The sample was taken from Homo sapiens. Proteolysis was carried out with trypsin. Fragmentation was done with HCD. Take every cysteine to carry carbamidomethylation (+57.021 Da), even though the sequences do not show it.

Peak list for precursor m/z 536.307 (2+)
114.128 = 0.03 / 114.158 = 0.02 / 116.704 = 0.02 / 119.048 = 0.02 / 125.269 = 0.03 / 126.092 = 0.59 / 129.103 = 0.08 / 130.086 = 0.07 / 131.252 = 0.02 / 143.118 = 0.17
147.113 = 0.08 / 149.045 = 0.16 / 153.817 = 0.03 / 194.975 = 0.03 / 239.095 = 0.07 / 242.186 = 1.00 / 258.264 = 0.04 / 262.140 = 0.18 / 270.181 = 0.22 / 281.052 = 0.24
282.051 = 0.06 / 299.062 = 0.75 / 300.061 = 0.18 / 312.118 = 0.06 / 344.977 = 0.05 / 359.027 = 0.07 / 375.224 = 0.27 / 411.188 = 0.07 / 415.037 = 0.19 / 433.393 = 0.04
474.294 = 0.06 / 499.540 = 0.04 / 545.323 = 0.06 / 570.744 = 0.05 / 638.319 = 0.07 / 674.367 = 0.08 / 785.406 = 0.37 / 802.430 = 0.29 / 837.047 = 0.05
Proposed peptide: [Acetyl]-KVQEAVLDK
ID confidence: strong
Alternative assignments: K[Acetyl]VQEAVLDK (very weak)
Too few site-determining ions to place the modification firmly.
PTMs: acetylation on the N-terminus
Molecular formula: C47H82N12O16
Explained intensity: 49%
Bonds covered: 7 of 8
Taxon: Homo sapiens
Residues whose order the peaks leave open: K1-V2
Labelled peaks for the first candidate: 147.113: y1 +K | 262.140: y2 +D | 375.224: y3 +L | 474.294: y4 +V | 545.323: y5 +A | 674.367: y6 +E | 802.430: y7 +Q | 270.181: b2 +[Acetyl]-KV | 129.103: y1-18 | 130.086: y1-17 | 785.406: y7-17 | 143.118: a1 | 242.186: a2